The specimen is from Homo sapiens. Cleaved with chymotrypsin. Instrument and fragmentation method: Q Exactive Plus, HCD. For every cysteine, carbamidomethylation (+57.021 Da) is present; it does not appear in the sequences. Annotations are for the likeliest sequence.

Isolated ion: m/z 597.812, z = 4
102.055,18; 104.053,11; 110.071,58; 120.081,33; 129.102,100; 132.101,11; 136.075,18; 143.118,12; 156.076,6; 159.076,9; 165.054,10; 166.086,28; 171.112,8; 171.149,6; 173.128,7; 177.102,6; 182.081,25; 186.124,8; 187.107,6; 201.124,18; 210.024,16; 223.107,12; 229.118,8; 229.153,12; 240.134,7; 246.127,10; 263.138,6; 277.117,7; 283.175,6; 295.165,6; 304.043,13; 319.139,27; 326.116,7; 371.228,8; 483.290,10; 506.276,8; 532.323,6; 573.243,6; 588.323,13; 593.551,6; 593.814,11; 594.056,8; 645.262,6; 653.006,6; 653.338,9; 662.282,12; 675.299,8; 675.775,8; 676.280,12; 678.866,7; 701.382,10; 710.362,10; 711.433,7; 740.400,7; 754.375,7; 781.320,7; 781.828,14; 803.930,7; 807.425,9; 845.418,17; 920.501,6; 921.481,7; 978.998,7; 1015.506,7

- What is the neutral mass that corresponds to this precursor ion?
  That works out to 2387.219 Da: (m/z − 1.00728) × 4.

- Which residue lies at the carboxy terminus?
  Residue: tyrosine (Y).

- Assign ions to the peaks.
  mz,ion
182.081,y1
319.139,y2
675.299,y5
845.418,y7
1015.506,y9
678.866,y12++
807.425,y14++
921.481,y16++
710.362,y19+++
662.282,b6
978.998,b18++
653.006,b18+++
645.262,b6-NH3
593.551,parent-NH3++++
371.228,int IEK
102.055,imm. E
104.053,imm. M
110.071,imm. H
136.075,imm. Y
653.338,b18+++ isotope

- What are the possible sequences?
  #1 KMSAEDIEKVNKGIGIENIHY - almost certain

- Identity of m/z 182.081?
  Ion: y1. m/z: 182.081. Corresponds to the last residue (Y), charge 1+.